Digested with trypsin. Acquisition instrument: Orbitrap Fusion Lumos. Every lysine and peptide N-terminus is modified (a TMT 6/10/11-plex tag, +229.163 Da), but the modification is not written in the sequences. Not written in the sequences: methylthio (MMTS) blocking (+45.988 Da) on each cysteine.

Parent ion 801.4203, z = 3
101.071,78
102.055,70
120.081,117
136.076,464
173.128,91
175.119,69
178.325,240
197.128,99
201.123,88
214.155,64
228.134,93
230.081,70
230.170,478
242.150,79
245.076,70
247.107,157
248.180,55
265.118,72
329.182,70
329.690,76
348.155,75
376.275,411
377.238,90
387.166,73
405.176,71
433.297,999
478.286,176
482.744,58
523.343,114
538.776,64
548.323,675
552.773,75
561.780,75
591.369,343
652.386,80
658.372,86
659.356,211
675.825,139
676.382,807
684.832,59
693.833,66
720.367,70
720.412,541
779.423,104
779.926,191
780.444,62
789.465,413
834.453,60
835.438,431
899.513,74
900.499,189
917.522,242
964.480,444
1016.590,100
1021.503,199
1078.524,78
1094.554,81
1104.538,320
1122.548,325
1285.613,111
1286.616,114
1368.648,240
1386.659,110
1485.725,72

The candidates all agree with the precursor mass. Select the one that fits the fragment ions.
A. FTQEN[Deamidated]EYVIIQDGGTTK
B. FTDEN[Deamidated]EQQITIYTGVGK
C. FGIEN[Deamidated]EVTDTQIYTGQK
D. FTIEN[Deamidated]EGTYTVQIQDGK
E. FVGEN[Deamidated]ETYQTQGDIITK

D (FTIEN[Deamidated]EGTYTVQIQDGK). For the b and y ions, the match counts are 4 for A, 4 for B, 3 for C, 18 for D and 2 for E.

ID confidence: very high
What each peak is:
376.28 → y1
433.30 → y2
548.32 → y3
676.38 → y4
789.47 → y5
917.52 → y6
1016.59 → y7
377.24 → b1
478.29 → b2
591.37 → b3
720.41 → b4
835.44 → b5
964.48 → b6
1021.50 → b7
1122.55 → b8
1285.61 → b9
1386.66 → b10
1485.73 → b11
658.37 → y4-H2O
659.36 → y4-NH3
329.69 → y4-H2O++
899.51 → y6-H2O
900.50 → y6-NH3
1104.54 → b8-H2O
1368.65 → b10-H2O
1094.55 → a8
173.13 → TV-CO internal
201.12 → TV internal
214.16 → QI-CO internal
228.13 → VQ internal
242.15 → QI internal
245.08 → EN[Deamidated] internal
247.11 → TY-H2O internal
265.12 → TY internal
329.18 → TVQ internal
101.07 → immonium Q
102.06 → immonium E
120.08 → immonium F
136.08 → immonium Y
230.17 → whole tag
1286.62 → b9 isotope